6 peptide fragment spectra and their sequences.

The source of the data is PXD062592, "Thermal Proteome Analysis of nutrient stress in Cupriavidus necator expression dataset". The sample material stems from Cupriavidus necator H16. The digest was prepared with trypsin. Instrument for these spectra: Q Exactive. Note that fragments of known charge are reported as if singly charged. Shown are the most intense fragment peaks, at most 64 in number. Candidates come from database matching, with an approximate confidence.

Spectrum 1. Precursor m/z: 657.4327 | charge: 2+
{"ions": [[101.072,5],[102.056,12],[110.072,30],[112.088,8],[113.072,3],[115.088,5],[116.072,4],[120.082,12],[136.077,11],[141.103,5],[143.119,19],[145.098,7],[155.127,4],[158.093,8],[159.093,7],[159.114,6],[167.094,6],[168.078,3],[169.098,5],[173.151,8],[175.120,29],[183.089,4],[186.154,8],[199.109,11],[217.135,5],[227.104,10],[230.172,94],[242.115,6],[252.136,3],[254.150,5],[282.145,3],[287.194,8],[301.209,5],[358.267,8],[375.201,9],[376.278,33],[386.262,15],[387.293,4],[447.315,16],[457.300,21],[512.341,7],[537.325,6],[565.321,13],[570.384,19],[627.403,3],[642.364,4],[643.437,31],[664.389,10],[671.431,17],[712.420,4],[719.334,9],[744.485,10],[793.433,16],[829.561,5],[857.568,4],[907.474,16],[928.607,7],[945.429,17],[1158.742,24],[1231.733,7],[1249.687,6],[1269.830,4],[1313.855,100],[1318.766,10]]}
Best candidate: [+229.1629]-GVALTPVAK[+229.1629] (0.99)
Fragment matches: prec (1313.86), intact tag (230.17), y1 (376.28), y4 (643.44), b3 (457.30), b4 (570.38), b5 (671.43), y2 (447.32), b2 (386.26), y5 (744.49), b1 (287.19), a2 (358.27), y7 (928.61), y6 (857.57)

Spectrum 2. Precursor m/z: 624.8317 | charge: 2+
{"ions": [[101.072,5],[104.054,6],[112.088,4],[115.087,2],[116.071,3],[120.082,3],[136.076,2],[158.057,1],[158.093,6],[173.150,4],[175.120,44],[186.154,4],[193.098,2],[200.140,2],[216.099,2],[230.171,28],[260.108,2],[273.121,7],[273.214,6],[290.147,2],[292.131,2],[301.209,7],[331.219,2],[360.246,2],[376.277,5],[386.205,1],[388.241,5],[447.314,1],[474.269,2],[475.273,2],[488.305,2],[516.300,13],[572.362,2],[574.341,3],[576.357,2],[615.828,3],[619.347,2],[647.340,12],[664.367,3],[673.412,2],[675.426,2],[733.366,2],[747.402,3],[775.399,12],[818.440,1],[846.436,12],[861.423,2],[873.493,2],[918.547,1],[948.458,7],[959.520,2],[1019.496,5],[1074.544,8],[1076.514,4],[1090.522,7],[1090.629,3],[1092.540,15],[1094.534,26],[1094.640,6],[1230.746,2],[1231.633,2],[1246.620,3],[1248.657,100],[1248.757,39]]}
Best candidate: [+229.1629]-ASQMQALDR (0.99)
Fragment matches: prec (1248.66), y1 (175.12), intact tag (230.17), b3 (516.30), b4 (647.34), b6 (846.44), b5 (775.40), b8 (1074.54), y8 (948.46), b1 (301.21), y2-NH3 (273.12), a1 (273.21), y1-NH3 (158.09), imm. M (104.05), imm. Q (101.07), b2 (388.24), imm. R-NH3 (112.09), prec-H2O^2 (615.83), a5 (747.40), b7 (959.52), y6 (733.37), a3 (488.31), y4 (474.27), y7 (861.42), y2 (290.15), a4 (619.35), a2 (360.25), a6 (818.44), y3-NH3 (386.21)

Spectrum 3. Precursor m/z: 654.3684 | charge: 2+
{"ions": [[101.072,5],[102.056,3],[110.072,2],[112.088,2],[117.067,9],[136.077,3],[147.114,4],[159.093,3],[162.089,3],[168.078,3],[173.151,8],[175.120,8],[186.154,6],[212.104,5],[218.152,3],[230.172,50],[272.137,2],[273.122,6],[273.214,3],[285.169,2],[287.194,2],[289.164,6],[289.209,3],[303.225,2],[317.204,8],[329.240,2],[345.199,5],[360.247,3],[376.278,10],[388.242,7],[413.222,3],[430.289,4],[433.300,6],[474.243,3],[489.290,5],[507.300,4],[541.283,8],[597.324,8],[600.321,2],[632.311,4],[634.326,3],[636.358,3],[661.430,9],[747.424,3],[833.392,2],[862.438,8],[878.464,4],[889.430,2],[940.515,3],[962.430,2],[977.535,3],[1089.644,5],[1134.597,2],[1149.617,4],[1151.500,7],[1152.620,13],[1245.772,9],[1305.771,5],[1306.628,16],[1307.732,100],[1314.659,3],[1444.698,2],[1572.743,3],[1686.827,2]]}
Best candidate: [+229.1629]-TVMGEQGK[+229.1629] (0.90)
Fragment matches: intact tag (230.17), y1 (376.28), y2 (433.30), imm. Q (101.07), b2 (430.29), y6 (878.46), imm. E (102.06), y5 (747.42), y7 (977.54), a1 (303.23)

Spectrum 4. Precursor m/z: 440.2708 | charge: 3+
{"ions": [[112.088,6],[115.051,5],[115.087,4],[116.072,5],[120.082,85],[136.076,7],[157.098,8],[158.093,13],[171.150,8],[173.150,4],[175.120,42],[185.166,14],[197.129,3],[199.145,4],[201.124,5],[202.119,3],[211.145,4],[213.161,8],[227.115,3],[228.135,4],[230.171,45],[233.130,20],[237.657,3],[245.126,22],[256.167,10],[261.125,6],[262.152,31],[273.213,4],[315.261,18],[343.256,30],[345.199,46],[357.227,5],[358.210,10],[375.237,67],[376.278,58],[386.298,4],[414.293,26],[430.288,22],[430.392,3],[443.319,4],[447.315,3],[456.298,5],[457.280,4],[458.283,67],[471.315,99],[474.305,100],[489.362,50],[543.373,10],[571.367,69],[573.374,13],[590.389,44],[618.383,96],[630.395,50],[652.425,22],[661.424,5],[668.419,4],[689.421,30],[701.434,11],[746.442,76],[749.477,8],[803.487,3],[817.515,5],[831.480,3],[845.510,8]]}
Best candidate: [+229.1629]-IAGFAGVVLSR (0.90)
Fragment matches: y4 (474.31), b3 (471.32), b4 (618.38), imm. F (120.08), b6 (746.44), y3 (375.24), y6 (630.40), intact tag (230.17), a4 (590.39), y1 (175.12), y2 (262.15), b5 (689.42), b1 (343.26), b2 (414.29), y2-NH3 (245.13), a1 (315.26), VL-CO internal (185.17), y5 (573.37), y1-NH3 (158.09), y7 (701.43), y3-NH3 (358.21), GVV internal (256.17), VV-CO internal (171.15), b7 (845.51), VL internal (213.16), GV internal (157.10), imm. R-NH3 (112.09), y3-H2O (357.23), a5 (661.42), y4-H2O (456.30), a7 (817.52), LS internal (201.12), y4-NH3 (457.28), a3 (443.32), AGV internal (228.14), VV internal (199.15), a2 (386.30), y4^2 (237.66), y8-NH3 (831.48)

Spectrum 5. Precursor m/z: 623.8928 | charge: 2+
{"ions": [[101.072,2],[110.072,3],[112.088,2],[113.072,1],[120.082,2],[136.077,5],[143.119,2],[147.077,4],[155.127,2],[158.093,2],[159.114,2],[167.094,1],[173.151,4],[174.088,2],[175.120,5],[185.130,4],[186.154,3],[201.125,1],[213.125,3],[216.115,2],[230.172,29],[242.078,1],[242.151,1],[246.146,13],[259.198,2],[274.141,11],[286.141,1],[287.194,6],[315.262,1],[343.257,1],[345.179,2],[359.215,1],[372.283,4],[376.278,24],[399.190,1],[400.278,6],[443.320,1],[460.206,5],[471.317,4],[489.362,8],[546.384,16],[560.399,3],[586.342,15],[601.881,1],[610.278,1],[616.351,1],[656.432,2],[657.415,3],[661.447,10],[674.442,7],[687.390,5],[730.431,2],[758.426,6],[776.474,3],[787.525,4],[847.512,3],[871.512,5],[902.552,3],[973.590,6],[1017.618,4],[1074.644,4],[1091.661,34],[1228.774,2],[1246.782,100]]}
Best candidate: [+229.1629]-GLADTALK[+229.1629] (0.99)
Fragment matches: prec (1246.78), intact tag (230.17), y1 (376.28), b4 (586.34), y4 (661.45), y2 (489.36), b6 (758.43), b1 (287.19), b2 (400.28), b7 (871.51), b5 (687.39), a2 (372.28), b3 (471.32), y3 (560.40), y6 (847.51), y5 (776.47), a6 (730.43), a1 (259.20), a3 (443.32)

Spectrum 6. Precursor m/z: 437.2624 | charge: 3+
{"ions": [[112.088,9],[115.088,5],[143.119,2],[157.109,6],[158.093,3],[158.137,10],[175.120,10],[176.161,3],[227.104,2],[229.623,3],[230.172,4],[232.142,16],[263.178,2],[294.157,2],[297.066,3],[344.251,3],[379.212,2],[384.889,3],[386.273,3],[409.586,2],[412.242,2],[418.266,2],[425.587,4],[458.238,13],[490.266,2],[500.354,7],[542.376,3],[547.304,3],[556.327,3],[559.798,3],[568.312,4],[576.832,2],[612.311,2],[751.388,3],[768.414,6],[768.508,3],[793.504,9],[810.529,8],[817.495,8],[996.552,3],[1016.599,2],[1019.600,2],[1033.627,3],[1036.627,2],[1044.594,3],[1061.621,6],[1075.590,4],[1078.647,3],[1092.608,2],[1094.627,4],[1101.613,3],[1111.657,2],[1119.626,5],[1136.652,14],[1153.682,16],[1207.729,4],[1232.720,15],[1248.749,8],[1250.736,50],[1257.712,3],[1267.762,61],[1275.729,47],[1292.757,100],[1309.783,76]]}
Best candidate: [+229.1629]-RRPGRPEGR (0.90)
Fragment matches: prec (1309.78), y2 (232.14), y4 (458.24), y1 (175.12), imm. R-NH3 (112.09), y7 (768.41), y1-H2O (157.11), b7-NH3 (1061.62), intact tag (230.17), y7-NH3 (751.39), y1-NH3 (158.09), b7 (1078.65), y4^2 (229.62), b1 (386.27), b2 (542.38), b5-NH3^2 (418.27), b2-NH3^2 (263.18)